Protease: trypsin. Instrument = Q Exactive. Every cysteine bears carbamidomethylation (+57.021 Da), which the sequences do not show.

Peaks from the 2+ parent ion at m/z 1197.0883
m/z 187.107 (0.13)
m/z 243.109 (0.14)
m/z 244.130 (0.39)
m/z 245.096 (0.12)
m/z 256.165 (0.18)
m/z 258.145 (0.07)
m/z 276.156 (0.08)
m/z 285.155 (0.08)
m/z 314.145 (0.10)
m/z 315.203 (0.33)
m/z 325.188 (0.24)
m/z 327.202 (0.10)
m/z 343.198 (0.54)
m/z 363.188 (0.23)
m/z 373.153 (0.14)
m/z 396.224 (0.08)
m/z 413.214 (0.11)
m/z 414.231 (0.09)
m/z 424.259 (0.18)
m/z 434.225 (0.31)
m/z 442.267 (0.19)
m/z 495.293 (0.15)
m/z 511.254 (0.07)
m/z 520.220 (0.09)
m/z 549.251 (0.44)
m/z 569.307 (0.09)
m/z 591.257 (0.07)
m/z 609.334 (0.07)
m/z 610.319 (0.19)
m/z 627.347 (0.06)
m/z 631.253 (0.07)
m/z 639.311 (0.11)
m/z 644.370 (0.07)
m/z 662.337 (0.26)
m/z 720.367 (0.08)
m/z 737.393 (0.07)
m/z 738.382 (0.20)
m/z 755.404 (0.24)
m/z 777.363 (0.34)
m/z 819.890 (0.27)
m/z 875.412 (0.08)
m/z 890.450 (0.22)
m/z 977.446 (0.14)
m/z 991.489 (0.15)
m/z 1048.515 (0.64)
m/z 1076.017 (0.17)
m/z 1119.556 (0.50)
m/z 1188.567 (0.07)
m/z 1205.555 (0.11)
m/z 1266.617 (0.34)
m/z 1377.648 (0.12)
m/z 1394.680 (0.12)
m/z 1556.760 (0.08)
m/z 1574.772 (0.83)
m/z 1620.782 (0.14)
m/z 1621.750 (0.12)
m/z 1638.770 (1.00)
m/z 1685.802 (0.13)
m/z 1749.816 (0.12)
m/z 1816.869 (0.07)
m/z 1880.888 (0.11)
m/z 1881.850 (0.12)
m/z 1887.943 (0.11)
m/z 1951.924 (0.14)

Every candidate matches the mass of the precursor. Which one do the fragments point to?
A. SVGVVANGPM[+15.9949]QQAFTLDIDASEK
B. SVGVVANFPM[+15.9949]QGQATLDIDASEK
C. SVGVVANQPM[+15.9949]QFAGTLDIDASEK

Candidate C: SVGVVANQPM[+15.9949]QFAGTLDIDASEK. Number of matched b and y ions: 15 for A, 15 for B and 22 for C.

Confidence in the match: 99%
Marked peaks: b2 at 187.11 | int(NQ) at 243.11 | b3 at 244.13 | int(PM[+15.9949]) at 245.10 | int(VGV) at 256.17 | y2-H2O at 258.15 | y2 at 276.16 | int(VAN) at 285.16 | int(ANQ) at 314.15 | a4 at 315.20 | b4-H2O at 325.19 | int(GVVA) at 327.20 | b4 at 343.20 | y3 at 363.19 | int(QPM[+15.9949]) at 373.15 | int(VANQ) at 413.21 | b5-H2O at 424.26 | y4 at 434.23 | b5 at 442.27 | b6-H2O at 495.29 | int(PM[+15.9949]QF) at 520.22 | y5 at 549.25 | int(PM[+15.9949]QFA) at 591.26 | b7-H2O at 609.33 | b7-NH3 at 610.32 | b7 at 627.35 | y6 at 662.34 | b8-H2O at 737.39 | b8-NH3 at 738.38 | b8 at 755.40 | y7 at 777.36 | y15++ at 819.89 | y16-NH3++ at 875.41 | y8 at 890.45 | y9 at 991.49 | y10 at 1048.52 | y11 at 1119.56 | precursor-NH3++ at 1188.57 | y12 at 1266.62 | y13-NH3 at 1377.65 | y13 at 1394.68 | y15-CH4SO at 1574.77 | y15-NH3 at 1621.75 | y15 at 1638.77 | y16-NH3 at 1749.82 | y17-CH4SO at 1816.87 | y17 at 1880.89 | y18 at 1951.92